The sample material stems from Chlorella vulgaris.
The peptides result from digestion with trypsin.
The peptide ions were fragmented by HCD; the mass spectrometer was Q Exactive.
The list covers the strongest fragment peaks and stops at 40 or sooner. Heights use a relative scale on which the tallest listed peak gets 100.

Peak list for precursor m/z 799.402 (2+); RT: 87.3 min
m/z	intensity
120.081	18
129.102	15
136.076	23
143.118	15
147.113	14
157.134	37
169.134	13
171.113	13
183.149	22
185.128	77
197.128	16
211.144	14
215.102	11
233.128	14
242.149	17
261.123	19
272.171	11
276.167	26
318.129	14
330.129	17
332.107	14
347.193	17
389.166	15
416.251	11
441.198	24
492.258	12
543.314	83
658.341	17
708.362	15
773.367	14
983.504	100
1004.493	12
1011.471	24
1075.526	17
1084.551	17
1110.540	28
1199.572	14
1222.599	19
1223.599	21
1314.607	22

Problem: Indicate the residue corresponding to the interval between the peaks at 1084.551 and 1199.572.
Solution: The observed gap, 115.021, agrees with the residue mass of aspartate (D), 115.027.

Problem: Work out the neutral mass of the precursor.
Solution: Using (m/z − 1.00728) × 2, the mass is 1596.789 Da.

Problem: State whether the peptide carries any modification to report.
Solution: No.

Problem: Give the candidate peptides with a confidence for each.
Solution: LAVDDTPLDDPVAEK
Certainty: 99%
Other candidates: none

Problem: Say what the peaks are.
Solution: 983.504 [y9] | 543.314 [y5] | 185.128 [b2] | 157.134 [a2] | 441.198 [PLDD internal] | 183.149 [PL-28 internal] | 1314.607 [y12] | 347.193 [y3] | 658.341 [y6] | 330.129 [VDD internal] | 1084.551 [y10] | 197.128 [PV internal] | 143.118 [AV-28 internal] | 129.102 [y1-18] | 332.107 [DDT internal] | 773.367 [y7] | 147.113 [y1] | 1199.572 [y11] | 211.144 [PL internal] | 171.113 [AV internal] | 169.134 [PV-28 internal] | 492.258 [y9^2] | 215.102 [VD internal]

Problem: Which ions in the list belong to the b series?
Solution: b2.